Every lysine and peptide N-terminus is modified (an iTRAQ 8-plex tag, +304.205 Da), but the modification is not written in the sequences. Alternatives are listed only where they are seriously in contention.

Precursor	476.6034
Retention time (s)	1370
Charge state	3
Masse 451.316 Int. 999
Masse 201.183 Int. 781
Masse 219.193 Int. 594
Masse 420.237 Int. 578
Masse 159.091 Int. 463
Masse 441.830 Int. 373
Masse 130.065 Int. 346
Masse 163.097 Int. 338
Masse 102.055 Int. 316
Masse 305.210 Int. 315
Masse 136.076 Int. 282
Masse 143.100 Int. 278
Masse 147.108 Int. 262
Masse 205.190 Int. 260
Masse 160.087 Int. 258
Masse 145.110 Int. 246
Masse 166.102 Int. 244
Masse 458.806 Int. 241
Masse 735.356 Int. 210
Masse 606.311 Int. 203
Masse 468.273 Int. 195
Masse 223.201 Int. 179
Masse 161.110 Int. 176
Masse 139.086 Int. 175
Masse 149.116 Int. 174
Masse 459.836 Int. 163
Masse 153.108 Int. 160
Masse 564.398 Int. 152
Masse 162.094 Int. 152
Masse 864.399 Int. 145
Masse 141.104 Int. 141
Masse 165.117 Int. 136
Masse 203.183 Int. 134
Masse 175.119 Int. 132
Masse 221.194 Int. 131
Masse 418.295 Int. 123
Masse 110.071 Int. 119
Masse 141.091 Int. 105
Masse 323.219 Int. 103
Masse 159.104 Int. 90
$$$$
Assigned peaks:
mz,ion
102.06,Imm-E
420.24,b1
451.32,y1
606.31,b3
735.36,b4
Top hit: DADELEK
Chance of being right: 55%
Close rivals: anything else [45%]

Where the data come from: The sample analysed here came from Acanthochromis polyacanthus. Protein digestion was performed with trypsin. Measurements were performed with Q Exactive HF as the instrument.